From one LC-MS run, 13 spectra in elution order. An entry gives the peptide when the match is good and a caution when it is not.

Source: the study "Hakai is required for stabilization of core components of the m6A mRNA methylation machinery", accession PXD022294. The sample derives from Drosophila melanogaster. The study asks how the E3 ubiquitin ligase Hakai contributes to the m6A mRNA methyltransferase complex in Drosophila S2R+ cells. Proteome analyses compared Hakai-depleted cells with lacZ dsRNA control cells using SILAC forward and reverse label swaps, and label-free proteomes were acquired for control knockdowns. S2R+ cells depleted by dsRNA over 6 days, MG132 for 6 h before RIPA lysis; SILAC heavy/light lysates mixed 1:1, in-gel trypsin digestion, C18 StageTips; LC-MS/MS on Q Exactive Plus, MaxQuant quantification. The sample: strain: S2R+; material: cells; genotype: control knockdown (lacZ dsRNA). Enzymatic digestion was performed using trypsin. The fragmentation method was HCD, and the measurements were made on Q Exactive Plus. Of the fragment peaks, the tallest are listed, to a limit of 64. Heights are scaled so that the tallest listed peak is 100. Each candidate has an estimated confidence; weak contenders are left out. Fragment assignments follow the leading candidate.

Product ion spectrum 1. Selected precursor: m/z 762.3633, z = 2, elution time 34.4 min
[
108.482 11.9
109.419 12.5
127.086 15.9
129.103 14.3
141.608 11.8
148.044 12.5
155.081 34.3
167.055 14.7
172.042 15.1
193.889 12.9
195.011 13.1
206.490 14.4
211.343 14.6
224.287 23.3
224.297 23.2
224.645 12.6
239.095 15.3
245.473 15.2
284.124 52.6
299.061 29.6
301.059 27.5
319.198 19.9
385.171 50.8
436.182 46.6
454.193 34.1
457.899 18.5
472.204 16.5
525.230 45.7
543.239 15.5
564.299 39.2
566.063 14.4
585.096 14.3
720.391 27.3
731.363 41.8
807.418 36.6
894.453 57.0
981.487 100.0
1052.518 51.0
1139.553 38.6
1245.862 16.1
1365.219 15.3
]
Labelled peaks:
| m/z | ion |
|---|---|
| 319.198 | y3 +TAK |
| 564.299 | y6 +SSA |
| 720.391 | y8 +GV |
| 807.418 | y9 +S |
| 894.453 | y10 +S |
| 981.487 | y11 +S |
| 1052.518 | y12 +A |
| 1139.553 | y13 +S |
| 155.081 | b2 +[+26.0157]-AG |
| 284.124 | b3 +E |
| 385.171 | b4 +T |
| 472.204 | b5 +S |
| 543.239 | b6 +A |
| 129.103 | y1-H2O |
| 454.193 | b5-H2O |
| 525.230 | b6-H2O |
| 127.086 | a2 |
Peptide: [+26.0157]-AGETSASSSGVSSATAK (90%)
Precursor error: +0.6 ppm | Protein match: Dual E2 ubiquitin-conjugating enzyme/E3 ubiquitin-protein ligase BIRC6 (Bruce, A0A0B4KG50) | Taxon: Drosophila melanogaster | Residues the ladder does not order: A1-G2, G10-V11, S12-A14, T15-K17

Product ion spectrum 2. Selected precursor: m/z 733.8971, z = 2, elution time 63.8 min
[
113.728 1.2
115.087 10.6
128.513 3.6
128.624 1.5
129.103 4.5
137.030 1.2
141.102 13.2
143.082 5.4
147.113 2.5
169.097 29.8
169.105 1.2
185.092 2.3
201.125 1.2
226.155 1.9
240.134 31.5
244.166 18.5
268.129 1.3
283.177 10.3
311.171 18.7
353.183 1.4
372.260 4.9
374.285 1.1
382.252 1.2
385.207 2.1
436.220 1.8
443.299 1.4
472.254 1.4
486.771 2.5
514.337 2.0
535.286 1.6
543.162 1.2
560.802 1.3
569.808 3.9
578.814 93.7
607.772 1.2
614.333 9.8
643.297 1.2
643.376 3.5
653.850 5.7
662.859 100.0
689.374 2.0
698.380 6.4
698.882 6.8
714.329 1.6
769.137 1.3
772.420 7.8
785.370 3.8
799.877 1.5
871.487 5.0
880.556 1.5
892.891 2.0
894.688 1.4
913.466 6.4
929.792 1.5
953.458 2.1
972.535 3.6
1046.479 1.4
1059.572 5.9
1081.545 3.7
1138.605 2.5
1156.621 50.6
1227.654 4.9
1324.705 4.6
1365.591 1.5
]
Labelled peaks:
| m/z | ion |
|---|---|
| 147.113 | y1 +K |
| 244.166 | y2 +P |
| 372.260 | y3 +K |
| 443.299 | y4 +A |
| 514.337 | y5 +A |
| 643.376 | y6 +E |
| 772.420 | y7 +E |
| 871.487 | y8 +V |
| 972.535 | y9 +T |
| 486.771 | y9^2+ |
| 1059.572 | y10 +S |
| 1156.621 | y11 +P |
| 578.814 | y11^2+ |
| 1227.654 | y12 +A |
| 614.333 | y12^2+ |
| 1324.705 | y13 +P |
| 662.859 | y13^2+ |
| 698.380 | y14^2+ +A |
| 143.082 | b2 +AA |
| 240.134 | b3 +P |
| 311.171 | b4 +A |
| 953.458 | b10 |
| 129.103 | y1-H2O |
| 226.155 | y2-H2O |
| 1138.605 | y11-H2O |
| 569.808 | y11-H2O^2+ |
| 653.850 | y13-H2O^2+ |
| 689.374 | y14-H2O^2+ |
| 115.087 | a2 |
| 283.177 | a4 |
| 141.102 | int(AP-CO) |
| 169.097 | int(AP) |
| 185.092 | int(PS) |
| 201.125 | int(TV) |
| 353.183 | int(PAPS) |
| 385.207 | int(PSTV) |
| 643.297 | int(PSTVEE) |
| 698.882 | y14^2+ 13C |
Peptide: AAPAPSTVEEAAKPK (99%)
Elemental formula: C64H107N17O22 | Precursor error: +1.4 ppm | Protein match: A-kinase anchor protein 200 (Akap200, Q9VLL3) | Taxon: Drosophila melanogaster | Residues the ladder does not order: none

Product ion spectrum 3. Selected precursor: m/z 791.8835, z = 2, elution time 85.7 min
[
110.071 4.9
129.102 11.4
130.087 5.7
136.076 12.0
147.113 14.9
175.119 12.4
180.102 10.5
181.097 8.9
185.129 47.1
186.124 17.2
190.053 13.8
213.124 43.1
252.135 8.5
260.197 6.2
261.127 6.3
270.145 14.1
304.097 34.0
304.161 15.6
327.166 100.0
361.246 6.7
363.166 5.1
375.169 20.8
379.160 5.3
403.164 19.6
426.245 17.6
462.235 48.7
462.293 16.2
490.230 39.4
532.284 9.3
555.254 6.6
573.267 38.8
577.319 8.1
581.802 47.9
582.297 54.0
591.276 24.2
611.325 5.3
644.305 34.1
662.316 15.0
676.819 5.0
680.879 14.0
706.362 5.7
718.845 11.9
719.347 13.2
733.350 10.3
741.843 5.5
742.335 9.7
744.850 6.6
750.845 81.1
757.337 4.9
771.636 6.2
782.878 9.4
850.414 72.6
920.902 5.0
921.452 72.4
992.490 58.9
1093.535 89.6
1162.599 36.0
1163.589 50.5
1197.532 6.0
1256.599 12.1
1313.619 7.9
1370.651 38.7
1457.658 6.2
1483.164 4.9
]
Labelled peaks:
| m/z | ion |
|---|---|
| 147.113 | y1 +K |
| 260.197 | y2 +I |
| 361.246 | y3 +T |
| 462.293 | y4 +T |
| 577.319 | y5 +D |
| 706.362 | y6 +E |
| 850.414 | y8 +GS |
| 921.452 | y9 +A |
| 992.490 | y10 +A |
| 1093.535 | y11 +T |
| 1256.599 | y12 +Y |
| 1313.619 | y13 +G |
| 1370.651 | y14 +G |
| 213.124 | b2 +[+26.0157]-VS |
| 270.145 | b3 +G |
| 327.166 | b4 +G |
| 490.230 | b5 +Y |
| 591.276 | b6 +T |
| 662.316 | b7 +A |
| 733.350 | b8 +A |
| 129.102 | y1-H2O |
| 130.087 | y1-NH3 |
| 676.819 | y14-H2O^2+ |
| 252.135 | b3-H2O |
| 573.267 | b6-H2O |
| 644.305 | b7-H2O |
| 185.129 | a2 |
| 462.235 | a5 |
| 782.878 | precursor-H2O^2+ |
| 379.160 | int(GGYT) |
| 136.076 | immonium Y |
Peptide: [+26.0157]-VSGGYTAAGSEDTTIK (85%) / none of these (15%)
Precursor error: +0.1 ppm | Protein match: Chromosome transmission fidelity 4 (Ctf4, Q494K2) | Taxon: Drosophila melanogaster | Residues the ladder does not order: V1-S2, G9-S10

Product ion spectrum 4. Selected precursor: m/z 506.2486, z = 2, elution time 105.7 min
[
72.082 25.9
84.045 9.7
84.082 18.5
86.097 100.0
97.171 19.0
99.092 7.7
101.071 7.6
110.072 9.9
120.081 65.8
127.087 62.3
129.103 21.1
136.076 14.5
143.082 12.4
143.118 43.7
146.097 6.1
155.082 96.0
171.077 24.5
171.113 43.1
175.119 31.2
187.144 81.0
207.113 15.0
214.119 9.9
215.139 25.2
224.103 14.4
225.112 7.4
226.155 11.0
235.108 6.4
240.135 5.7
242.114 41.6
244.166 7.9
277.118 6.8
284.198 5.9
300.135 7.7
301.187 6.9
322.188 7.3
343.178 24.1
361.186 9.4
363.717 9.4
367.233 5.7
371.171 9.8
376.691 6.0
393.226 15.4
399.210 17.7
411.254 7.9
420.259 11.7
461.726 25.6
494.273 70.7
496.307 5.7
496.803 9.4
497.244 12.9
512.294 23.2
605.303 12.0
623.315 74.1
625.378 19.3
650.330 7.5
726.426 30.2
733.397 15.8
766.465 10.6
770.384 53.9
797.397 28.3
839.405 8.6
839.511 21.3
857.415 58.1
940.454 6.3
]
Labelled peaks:
| m/z | ion |
|---|---|
| 175.119 | y1 +R |
| 322.188 | y2 +F |
| 393.226 | y3 +A |
| 494.273 | y4 +T |
| 623.315 | y5 +E |
| 770.384 | y6 +F |
| 857.415 | y7 +S |
| 155.082 | b2 +[+26.0157]-AG |
| 242.114 | b3 +S |
| 605.303 | y5-H2O |
| 376.691 | y6-H2O^2+ |
| 839.405 | y7-H2O |
| 224.103 | b3-H2O |
| 371.171 | b4-H2O |
| 127.087 | a2 |
| 214.119 | a3 |
| 497.244 | precursor-H2O^2+ |
| 207.113 | int(SF-CO) |
| 235.108 | int(SF) |
| 277.118 | int(FE) |
| 84.045 | immonium E-H2O |
| 120.081 | immonium F |
Peptide: [+26.0157]-AGSFETAFR (75%) / none of these (25%)

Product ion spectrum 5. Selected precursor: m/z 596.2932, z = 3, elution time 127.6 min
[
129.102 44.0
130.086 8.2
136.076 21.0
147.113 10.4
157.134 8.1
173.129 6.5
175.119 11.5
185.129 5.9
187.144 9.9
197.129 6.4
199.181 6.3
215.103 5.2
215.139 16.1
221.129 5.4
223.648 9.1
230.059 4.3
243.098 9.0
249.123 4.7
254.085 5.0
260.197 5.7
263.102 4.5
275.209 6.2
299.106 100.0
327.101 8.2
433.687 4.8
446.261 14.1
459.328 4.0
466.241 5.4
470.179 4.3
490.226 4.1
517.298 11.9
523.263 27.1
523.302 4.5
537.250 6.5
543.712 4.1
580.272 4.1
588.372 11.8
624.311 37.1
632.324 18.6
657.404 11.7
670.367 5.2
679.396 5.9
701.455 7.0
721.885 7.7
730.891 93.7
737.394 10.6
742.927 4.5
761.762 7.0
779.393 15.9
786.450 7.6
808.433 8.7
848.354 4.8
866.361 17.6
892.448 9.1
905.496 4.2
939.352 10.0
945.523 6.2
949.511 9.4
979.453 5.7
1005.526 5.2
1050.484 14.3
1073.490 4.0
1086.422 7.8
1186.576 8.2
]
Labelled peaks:
| m/z | ion |
|---|---|
| 147.113 | y1 +K |
| 275.209 | y2 +K |
| 459.328 | y4 +AL |
| 588.372 | y5 +E |
| 701.455 | y6 +L |
| 730.891 | y12^2+ |
| 327.101 | b2 +M[+31.9898]Y |
| 939.352 | b7 |
| 470.179 | b7^2+ |
| 1086.422 | b8 +F |
| 543.712 | b8^2+ |
| 129.102 | y1-H2O |
| 130.086 | y1-NH3 |
| 721.885 | y12-H2O^2+ |
| 299.106 | a2 |
| 136.076 | immonium Y |
Peptide: M[+31.9898]YPDRDEFLEALKK (85%) / none of these (15%)
Elemental formula: C79H123N19O26S | Precursor error: -1.7 ppm | Protein match: Eukaryotic translation initiation factor 3 subunit A (eIF3a, Q9VN25) | Taxon: Drosophila melanogaster | Residues the ladder does not order: M1-Y2, P3-E7, A11-L12

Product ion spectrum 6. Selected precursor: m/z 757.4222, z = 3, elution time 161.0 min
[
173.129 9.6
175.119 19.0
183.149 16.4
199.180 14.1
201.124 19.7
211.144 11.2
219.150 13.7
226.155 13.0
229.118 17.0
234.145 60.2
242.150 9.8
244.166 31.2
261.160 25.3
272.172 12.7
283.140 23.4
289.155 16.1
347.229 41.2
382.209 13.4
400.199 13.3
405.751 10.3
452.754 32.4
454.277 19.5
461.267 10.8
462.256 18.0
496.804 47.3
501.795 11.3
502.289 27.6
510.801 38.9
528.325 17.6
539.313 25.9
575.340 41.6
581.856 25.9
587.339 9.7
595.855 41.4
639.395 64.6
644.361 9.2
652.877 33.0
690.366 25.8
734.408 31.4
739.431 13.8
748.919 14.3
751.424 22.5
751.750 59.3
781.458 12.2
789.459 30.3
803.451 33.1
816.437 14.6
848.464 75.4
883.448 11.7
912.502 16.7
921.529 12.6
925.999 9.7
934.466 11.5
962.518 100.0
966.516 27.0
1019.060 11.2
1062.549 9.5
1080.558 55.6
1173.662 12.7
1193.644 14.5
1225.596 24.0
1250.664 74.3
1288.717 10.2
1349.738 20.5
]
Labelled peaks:
| m/z | ion |
|---|---|
| 234.145 | y2 +SK |
| 347.229 | y3 +L |
| 462.256 | y4 +D |
| 575.340 | y5 +L |
| 690.366 | y6 +D |
| 803.451 | y7 +L |
| 966.516 | y8 +Y |
| 1080.558 | y9 +N |
| 1193.644 | y10 +I |
| 1250.664 | y11 +G |
| 1349.738 | y12 +V |
| 816.437 | y15^2+ +PGQ |
| 454.277 | b4 |
| 639.395 | b6 +GK |
| 921.529 | b9 +PGQ |
| 461.267 | b9^2+ |
| 510.801 | b10^2+ +V |
| 539.313 | b11^2+ +G |
| 595.855 | b12^2+ +I |
| 652.877 | b13^2+ +N |
| 734.408 | b14^2+ +Y |
| 848.464 | b16^2+ +LD |
| 962.518 | b18^2+ +LD |
| 1019.060 | b19^2+ +L |
| 1062.549 | y9-H2O |
| 452.754 | b9-NH3^2+ |
| 501.795 | b10-H2O^2+ |
| 502.289 | b10-NH3^2+ |
| 587.339 | b12-NH3^2+ |
| 644.361 | b13-NH3^2+ |
| 751.424 | precursor-H2O^3+ |
| 751.750 | precursor-NH3^3+ |
| 173.129 | int(LS-CO) |
| 201.124 | int(LS) |
| 226.155 | int(KP) |
| 229.118 | int(LD) |
| 283.140 | int(PGQ) |
| 382.209 | int(PGQV) |
Peptide: [+26.0157]-RGTIGKPGQVGINYLDLDLSK (40%) / none of these (60%)

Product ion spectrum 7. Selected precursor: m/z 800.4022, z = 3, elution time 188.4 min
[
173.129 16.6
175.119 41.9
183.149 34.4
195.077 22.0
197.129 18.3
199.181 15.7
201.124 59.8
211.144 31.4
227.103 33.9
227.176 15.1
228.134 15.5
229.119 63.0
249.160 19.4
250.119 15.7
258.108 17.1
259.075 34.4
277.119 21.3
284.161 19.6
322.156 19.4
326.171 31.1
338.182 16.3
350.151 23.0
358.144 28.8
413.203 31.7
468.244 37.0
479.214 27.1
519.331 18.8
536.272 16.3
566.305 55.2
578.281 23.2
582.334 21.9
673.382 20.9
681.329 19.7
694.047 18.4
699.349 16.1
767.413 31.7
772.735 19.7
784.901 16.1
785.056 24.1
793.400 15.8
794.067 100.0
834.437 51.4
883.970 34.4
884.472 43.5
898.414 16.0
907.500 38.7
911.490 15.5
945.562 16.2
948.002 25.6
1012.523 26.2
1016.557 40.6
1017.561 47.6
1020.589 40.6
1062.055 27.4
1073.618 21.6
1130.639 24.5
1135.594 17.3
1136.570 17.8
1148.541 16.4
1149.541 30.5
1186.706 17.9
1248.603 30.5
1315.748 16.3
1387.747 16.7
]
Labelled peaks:
| m/z | ion |
|---|---|
| 784.901 | y13^2+ |
| 834.437 | y14^2+ +V |
| 883.970 | y15^2+ +V |
| 948.002 | y16^2+ +Q |
| 1012.523 | y17^2+ +E |
| 1062.055 | y18^2+ +V |
| 259.075 | b2-NH3 |
| 358.144 | b3-NH3 |
| 794.067 | precursor-H2O^3+ |
| 884.472 | y15^2+ 13C |
Peptide: QM[+15.9949]VEQVVDFEAIERGEYLVK with an M+1 precursor (80%) / Q[+0.9840]M[+15.9949]VEQVVDFEAIERGEYLVK (10%)

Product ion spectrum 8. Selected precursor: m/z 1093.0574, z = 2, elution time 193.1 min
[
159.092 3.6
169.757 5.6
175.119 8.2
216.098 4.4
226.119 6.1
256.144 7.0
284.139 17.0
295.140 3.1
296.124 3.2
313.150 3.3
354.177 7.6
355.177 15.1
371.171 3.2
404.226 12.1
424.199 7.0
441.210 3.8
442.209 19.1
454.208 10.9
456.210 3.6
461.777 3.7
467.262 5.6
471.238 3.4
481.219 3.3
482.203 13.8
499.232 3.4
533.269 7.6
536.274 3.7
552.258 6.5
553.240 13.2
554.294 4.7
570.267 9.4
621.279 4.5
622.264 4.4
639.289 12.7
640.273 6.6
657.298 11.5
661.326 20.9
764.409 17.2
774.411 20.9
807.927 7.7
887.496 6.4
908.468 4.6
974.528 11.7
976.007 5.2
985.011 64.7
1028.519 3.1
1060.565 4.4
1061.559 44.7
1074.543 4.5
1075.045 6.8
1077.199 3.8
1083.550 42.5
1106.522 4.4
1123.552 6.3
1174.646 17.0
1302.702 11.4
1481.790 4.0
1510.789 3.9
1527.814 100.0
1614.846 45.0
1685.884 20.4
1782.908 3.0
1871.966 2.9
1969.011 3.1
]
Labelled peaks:
| m/z | ion |
|---|---|
| 175.119 | y1 +R |
| 404.226 | y3 +TQ |
| 533.269 | y4 +E |
| 661.326 | y5 +Q |
| 774.411 | y6 +I |
| 887.496 | y7 +I |
| 974.528 | y8 +S |
| 1061.559 | y9 +S |
| 1174.646 | y10 +I |
| 1302.702 | y11 +Q |
| 1527.814 | y13 +PQ |
| 764.409 | y13^2+ |
| 1614.846 | y14 +S |
| 807.927 | y14^2+ |
| 1685.884 | y15 +A |
| 1871.966 | y16 +W |
| 1969.011 | y17 +P |
| 985.011 | y17^2+ |
| 1028.519 | y18^2+ +S |
| 216.098 | b2 +QS |
| 313.150 | b3 +P |
| 499.232 | b4 +W |
| 570.267 | b5 +A |
| 657.298 | b6 +S |
| 1123.552 | b10 |
| 1510.789 | y13-NH3 |
| 976.007 | y17-H2O^2+ |
| 295.140 | b3-H2O |
| 296.124 | b3-NH3 |
| 481.219 | b4-H2O |
| 482.203 | b4-NH3 |
| 552.258 | b5-H2O |
| 553.240 | b5-NH3 |
| 639.289 | b6-H2O |
| 640.273 | b6-NH3 |
| 1106.522 | b10-NH3 |
| 471.238 | a4 |
| 1083.550 | precursor-H2O^2+ |
| 226.119 | int(PQ) |
| 256.144 | int(PW-CO) |
| 284.139 | int(PW) |
| 354.177 | int(PQQ) |
| 355.177 | int(PWA) |
| 371.171 | int(SPW) |
| 441.210 | int(SPQQ) |
| 442.209 | int(SPWA) |
| 467.262 | int(PQQI) |
| 554.294 | int(PQQIS) |
| 159.092 | immonium W |
Peptide: QSPWASPQQISSIIQETQR with an M+1 precursor (99%)
Elemental formula: C94H150N28O32 | Protein match: Conserved oligomeric Golgi complex subunit 3 (Cog3, Q961G1) | Taxon: Drosophila melanogaster | Residues the ladder does not order: P7-Q8, T17-Q18

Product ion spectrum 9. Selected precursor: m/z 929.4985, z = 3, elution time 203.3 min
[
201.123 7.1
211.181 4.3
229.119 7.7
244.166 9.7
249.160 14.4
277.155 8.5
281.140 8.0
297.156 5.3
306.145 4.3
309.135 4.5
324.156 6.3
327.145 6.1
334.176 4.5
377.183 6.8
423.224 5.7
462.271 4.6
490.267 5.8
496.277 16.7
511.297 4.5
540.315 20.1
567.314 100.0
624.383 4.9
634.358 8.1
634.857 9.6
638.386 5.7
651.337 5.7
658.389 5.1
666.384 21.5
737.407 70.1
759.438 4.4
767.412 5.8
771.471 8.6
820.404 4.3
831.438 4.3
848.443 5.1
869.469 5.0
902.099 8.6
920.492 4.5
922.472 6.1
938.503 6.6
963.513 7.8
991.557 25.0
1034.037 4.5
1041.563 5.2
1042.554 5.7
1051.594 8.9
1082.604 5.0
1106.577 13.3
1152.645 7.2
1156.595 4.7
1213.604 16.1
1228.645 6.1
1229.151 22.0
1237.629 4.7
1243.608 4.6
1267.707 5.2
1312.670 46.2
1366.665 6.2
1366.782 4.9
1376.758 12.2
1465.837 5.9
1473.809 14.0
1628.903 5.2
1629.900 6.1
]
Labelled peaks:
| m/z | ion |
|---|---|
| 511.297 | y5 |
| 624.383 | y6 +L |
| 938.503 | y9 +DQA |
| 1051.594 | y10 +L |
| 1376.758 | y13 +PEV |
| 1473.809 | y14 +P |
| 737.407 | y14^2+ |
| 869.469 | b7 |
| 1213.604 | b10 +SQE |
| 1312.670 | b11 +V |
| 920.492 | y9-H2O |
| 567.314 | y11-NH3^2+ |
| 201.123 | int(EV-CO) |
| 229.119 | int(EV) |
| 306.145 | int(PPE-H2O) |
| 324.156 | int(PPE) |
| 423.224 | int(EVPP) |
| 651.337 | int(PPEVLD) |
Peptide: LFWTLAHSQEVPPEVLDQALGAHVK with an M+1 precursor (90%)
Elemental formula: C129H197N33O36 | Protein match: Probable ubiquitin carboxyl-terminal hydrolase FAF (faf, P55824) | Taxon: Drosophila melanogaster | Residues the ladder does not order: L1-H7, S8-E10, P13-V15, D17-A19, G21-K25

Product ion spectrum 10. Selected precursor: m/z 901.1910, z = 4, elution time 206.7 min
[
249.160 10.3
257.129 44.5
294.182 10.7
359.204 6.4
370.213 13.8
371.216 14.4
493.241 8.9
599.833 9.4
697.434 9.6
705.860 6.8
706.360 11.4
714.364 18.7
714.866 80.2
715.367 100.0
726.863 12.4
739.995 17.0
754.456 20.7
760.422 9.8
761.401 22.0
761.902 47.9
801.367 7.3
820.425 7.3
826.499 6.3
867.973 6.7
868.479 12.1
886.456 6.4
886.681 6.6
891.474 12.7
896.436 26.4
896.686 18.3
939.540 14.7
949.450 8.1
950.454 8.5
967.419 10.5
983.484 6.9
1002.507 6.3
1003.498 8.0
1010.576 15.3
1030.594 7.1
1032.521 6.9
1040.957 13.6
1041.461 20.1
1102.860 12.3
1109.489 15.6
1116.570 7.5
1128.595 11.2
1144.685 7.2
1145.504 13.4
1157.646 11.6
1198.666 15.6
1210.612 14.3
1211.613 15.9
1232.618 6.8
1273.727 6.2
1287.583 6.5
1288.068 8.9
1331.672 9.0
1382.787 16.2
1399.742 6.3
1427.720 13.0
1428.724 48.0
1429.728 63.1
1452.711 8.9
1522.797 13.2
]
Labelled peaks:
| m/z | ion |
|---|---|
| 294.182 | y2 +FK |
| 493.241 | y7^2+ |
| 967.419 | y16^2+ |
| 1040.957 | y17^2+ +F |
| 1109.489 | y18^2+ +H |
| 739.995 | y18^3+ |
| 801.367 | y20^3+ +IA |
| 1287.583 | y22^2+ +GD |
| 826.499 | b8 |
| 1198.666 | b12 |
| 599.833 | b12^2+ |
| 1382.787 | b14 +IA |
| 760.422 | b15^2+ +H |
| 891.474 | b17^2+ +FD |
| 1102.860 | b30^3+ |
| 896.436 | precursor-NH3^4+ |
| 896.686 | precursor-NH3^4+ 13C |
| 1041.461 | y17^2+ 13C |
Peptide: RPFGVGVLSLGDIAHFDSSLEQSSDEREYNFK with an M+2 precursor (90%)
Elemental formula: C159H239N43O53 | Protein match: Sponge, isoform E (spg, Q9VAS8) | Taxon: Drosophila melanogaster | Residues the ladder does not order: R1-L8, S9-L10, G11-D12, I13-A14, S18-D25, E26-N30, F31-K32

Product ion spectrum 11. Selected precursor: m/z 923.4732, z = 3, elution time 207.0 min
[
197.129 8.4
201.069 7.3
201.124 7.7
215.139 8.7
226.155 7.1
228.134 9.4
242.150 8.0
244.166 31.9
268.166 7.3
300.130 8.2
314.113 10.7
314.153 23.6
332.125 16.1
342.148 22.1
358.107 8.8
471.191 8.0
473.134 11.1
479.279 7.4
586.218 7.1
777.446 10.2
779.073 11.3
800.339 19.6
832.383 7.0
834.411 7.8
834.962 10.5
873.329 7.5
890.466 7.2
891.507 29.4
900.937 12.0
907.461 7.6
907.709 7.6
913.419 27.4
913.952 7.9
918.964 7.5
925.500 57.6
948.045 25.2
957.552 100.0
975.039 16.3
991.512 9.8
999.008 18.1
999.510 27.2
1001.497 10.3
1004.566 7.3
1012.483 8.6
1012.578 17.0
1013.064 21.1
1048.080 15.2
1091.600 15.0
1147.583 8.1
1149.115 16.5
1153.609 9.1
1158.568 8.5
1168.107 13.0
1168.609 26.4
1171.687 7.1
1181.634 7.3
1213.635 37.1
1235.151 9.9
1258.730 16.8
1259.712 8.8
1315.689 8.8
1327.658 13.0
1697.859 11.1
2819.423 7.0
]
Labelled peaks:
| m/z | ion |
|---|---|
| 244.166 | y2 +PK |
| 777.446 | y14^2+ |
| 834.962 | y15^2+ +D |
| 891.507 | y16^2+ +L |
| 948.045 | y17^2+ +I |
| 1048.080 | y19^2+ +AE |
| 1091.600 | y20^2+ +S |
| 1149.115 | y21^2+ +D |
| 1213.635 | y22^2+ +E |
| 1327.658 | y23^2+ +C[+125.0477] |
| 342.148 | b2 +IC[+125.0477] |
| 471.191 | b3 +E |
| 586.218 | b4 +D |
| 873.329 | b7 +SAE |
| 226.155 | y2-H2O |
| 1181.634 | y22-CH4SO^2+ |
| 314.153 | a2 |
| 473.134 | int(C[+125.0477]ED) |
Peptide: IC[+125.0477]EDSAEILDSAALNRPLNIM[+15.9949]IPK with an M+1 precursor (90%)
Elemental formula: C119H199N31O40S2 | Protein match: Transportin-1 (Tnpo, Q86PD5) | Taxon: Drosophila melanogaster | Residues the ladder does not order: A6-E7, S11-I22, P23-K24

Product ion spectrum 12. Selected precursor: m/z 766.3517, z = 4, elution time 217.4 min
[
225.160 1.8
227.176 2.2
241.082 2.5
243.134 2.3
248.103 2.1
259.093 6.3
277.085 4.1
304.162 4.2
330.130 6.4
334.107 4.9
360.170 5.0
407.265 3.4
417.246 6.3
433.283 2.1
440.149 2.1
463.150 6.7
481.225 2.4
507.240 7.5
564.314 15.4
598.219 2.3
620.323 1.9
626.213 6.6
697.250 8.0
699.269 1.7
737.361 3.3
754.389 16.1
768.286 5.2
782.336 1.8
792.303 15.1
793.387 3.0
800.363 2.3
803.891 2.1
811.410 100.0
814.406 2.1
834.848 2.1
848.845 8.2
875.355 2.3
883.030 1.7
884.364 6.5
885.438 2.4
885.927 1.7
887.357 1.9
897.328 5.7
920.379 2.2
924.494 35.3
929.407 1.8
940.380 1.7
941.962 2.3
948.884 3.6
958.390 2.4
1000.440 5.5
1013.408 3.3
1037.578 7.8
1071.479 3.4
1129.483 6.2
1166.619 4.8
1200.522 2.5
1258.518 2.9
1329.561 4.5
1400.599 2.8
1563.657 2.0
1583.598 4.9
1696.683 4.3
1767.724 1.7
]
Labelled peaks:
| m/z | ion |
|---|---|
| 304.162 | y2 +ER |
| 417.246 | y3 +L |
| 564.314 | y4 +F |
| 754.389 | y5 +W[+3.9949] |
| 811.410 | y6 +G |
| 924.494 | y7 +L |
| 1037.578 | y8 +L |
| 1166.619 | y9 +E |
| 334.107 | b3 +DAM[+15.9949] |
| 463.150 | b4 +E |
| 626.213 | b5 +Y |
| 697.250 | b6 +A |
| 768.286 | b7 +A |
| 897.328 | b8 +E |
| 1583.598 | b13 |
| 792.303 | b13^2+ |
| 1696.683 | b14 +I |
| 848.845 | b14^2+ |
| 1767.724 | b15 +A |
| 884.364 | b15^2+ |
| 948.884 | b16^2+ +E |
| 1013.408 | b17^2+ +E |
| 737.361 | y5-NH3 |
| 875.355 | b15-H2O^2+ |
| 940.380 | b16-NH3^2+ |
| 598.219 | a5 |
| 227.176 | int(LL) |
| 241.082 | int(EE-H2O) |
| 243.134 | int(EL) |
| 248.103 | int(GW[+3.9949]) |
| 259.093 | int(EE) |
| 277.085 | int(M[+15.9949]E) |
| 330.130 | int(AEE) |
| 440.149 | int(M[+15.9949]EY) |
Peptide: DAM[+15.9949]EYAAESC[+125.0477]KQDIAEELLGW[+3.9949]FLER (90%)
Elemental formula: C133H200N32O47S2 | Precursor error: +3.0 ppm | Protein match: Clathrin heavy chain (Chc, P29742) | Taxon: Drosophila melanogaster | Residues the ladder does not order: D1-M3, S9-D13, E24-R25

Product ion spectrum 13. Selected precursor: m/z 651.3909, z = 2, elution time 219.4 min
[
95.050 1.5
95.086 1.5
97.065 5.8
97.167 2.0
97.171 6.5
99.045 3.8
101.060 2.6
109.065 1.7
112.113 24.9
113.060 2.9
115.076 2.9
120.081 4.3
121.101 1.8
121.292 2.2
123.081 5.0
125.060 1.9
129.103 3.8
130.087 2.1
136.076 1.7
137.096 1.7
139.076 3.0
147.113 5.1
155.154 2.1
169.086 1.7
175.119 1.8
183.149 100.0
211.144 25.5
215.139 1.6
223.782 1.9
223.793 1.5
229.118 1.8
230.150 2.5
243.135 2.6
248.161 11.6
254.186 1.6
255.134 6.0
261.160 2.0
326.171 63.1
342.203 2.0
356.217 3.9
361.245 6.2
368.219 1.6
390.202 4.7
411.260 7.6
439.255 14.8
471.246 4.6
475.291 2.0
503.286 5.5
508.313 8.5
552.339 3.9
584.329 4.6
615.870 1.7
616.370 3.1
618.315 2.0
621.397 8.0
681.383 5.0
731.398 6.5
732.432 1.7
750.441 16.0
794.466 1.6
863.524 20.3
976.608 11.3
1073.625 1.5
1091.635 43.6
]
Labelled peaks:
| m/z | ion |
|---|---|
| 147.113 | y1 +K |
| 248.161 | y2 +T |
| 361.245 | y3 +I |
| 508.313 | y4 +F |
| 621.397 | y5 +L |
| 750.441 | y6 +E |
| 863.524 | y7 +L |
| 976.608 | y8 +L |
| 1091.635 | y9 +D |
| 211.144 | b2 +[+26.0157]-AL |
| 326.171 | b3 +D |
| 439.255 | b4 +L |
| 552.339 | b5 +L |
| 681.383 | b6 +E |
| 794.466 | b7 +L |
| 129.103 | y1-H2O |
| 130.087 | y1-NH3 |
| 230.150 | y2-H2O |
| 732.432 | y6-H2O |
| 1073.625 | y9-H2O |
| 183.149 | a2 |
| 411.260 | a4 |
| 215.139 | int(IT) |
| 229.118 | int(LD) |
| 243.135 | int(LE) |
| 261.160 | int(LF) |
| 342.203 | int(LDL) |
| 356.217 | int(LLE) |
| 390.202 | int(ELF) |
| 471.246 | int(DLLE) |
| 475.291 | int(LFIT) |
| 503.286 | int(LELF) |
| 120.081 | immonium F |
Peptide: [+26.0157]-ALDLLELFITK (70%) / none of these (30%)